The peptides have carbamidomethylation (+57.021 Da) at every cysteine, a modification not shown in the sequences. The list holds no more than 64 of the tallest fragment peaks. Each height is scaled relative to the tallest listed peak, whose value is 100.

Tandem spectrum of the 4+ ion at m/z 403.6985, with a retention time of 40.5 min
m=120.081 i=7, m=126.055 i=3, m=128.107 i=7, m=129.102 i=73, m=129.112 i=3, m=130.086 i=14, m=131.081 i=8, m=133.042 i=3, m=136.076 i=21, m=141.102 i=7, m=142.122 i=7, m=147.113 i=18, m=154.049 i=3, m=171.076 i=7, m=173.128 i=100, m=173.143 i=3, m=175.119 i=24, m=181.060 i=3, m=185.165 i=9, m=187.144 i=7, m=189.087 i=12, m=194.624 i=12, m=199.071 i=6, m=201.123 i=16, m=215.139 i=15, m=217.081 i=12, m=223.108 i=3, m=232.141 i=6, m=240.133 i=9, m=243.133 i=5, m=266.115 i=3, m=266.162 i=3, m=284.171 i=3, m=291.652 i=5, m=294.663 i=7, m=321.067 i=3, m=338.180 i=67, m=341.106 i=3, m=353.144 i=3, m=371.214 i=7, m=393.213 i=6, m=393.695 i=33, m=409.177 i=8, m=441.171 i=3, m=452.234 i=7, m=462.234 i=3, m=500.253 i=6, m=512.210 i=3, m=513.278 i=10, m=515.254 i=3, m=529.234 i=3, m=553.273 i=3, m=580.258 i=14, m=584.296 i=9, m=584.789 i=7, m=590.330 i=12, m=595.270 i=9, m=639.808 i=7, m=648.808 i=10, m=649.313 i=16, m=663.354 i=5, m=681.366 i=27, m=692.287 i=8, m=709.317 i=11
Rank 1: KTYSDNVESAEGRR, 99%
Calculated mass: 1610.7649 Da
Precursor mass error: +0.0 ppm
Matched intensity: 32%
Cleavages seen: 7 of 13
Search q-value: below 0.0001
Residues the ladder does not order: K1-Y3, S4-D5, V7-E8, A10-E11, G12-R13
Peak labels: y6^2 = 338.180, y7-H2O^2 = 393.695, y1 = 175.119, imm. Y = 136.076, y3^3 = 130.086, y3^2 = 194.624, b6 = 709.317, b5 = 595.270, b6-NH3 = 692.287, y8^2 = 452.234, y3-NH3 = 371.214, y5^2 = 294.663, y4-NH3 = 500.253, b3 = 393.213, imm. R = 129.112, b4-H2O = 462.234

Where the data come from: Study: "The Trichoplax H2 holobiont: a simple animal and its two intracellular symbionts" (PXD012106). The analysed material came from Trichoplax sp. H2. Sample conditions: material: whole animals. The protease used was trypsin. Instrument and fragmentation method: Q Exactive, HCD.